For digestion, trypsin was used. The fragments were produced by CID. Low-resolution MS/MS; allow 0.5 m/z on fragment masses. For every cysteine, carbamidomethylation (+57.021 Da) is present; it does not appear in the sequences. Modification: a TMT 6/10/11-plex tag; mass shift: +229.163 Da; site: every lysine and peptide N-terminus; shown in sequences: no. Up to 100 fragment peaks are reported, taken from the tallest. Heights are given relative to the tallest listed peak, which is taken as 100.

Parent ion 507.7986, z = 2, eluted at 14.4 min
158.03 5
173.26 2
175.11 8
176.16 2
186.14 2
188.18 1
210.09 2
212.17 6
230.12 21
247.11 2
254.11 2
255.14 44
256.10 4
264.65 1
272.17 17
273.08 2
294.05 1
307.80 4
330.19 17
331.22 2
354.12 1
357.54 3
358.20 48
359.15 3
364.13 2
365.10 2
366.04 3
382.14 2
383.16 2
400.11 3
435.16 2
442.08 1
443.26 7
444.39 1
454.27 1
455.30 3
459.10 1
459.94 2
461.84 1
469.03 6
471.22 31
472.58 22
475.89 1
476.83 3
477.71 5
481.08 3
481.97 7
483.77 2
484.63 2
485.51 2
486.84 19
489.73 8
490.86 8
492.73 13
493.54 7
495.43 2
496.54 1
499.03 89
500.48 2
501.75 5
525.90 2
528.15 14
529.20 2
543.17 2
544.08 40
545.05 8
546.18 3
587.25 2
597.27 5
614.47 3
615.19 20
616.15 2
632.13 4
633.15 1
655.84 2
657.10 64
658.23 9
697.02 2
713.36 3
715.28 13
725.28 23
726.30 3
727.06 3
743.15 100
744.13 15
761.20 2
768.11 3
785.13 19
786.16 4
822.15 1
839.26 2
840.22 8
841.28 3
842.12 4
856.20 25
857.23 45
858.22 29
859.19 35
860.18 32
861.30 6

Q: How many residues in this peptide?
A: The peptide has 7 residues.

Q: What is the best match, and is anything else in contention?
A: QIGSQPR
Probability correct: 98%
Close rivals: nothing close

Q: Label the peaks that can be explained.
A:
y1 175.11
y2 272.17
a1 330.19
b1 358.20
b1 M+1 359.15
y3 400.11
a2 443.26
y4-18 469.03
b2 471.22
precursor-18^2 499.03
b3 528.15
b3 M+1 529.20
y5 544.08
y5 M+1 545.05
b4-18 597.27
b4 615.19
b4 M+1 616.15
y6 657.10
y6 M+1 658.23
a5 715.28
b5-18 725.28
b5 743.15
b5 M+1 744.13
b6 840.22
b6 M+1 841.28

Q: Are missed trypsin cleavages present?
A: No site was missed.

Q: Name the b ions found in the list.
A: b1, b2, b3, b4, b5 and b6.

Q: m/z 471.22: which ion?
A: Ion b2 is the peak at m/z 471.22: the first 2 residues (QI), charge 1+.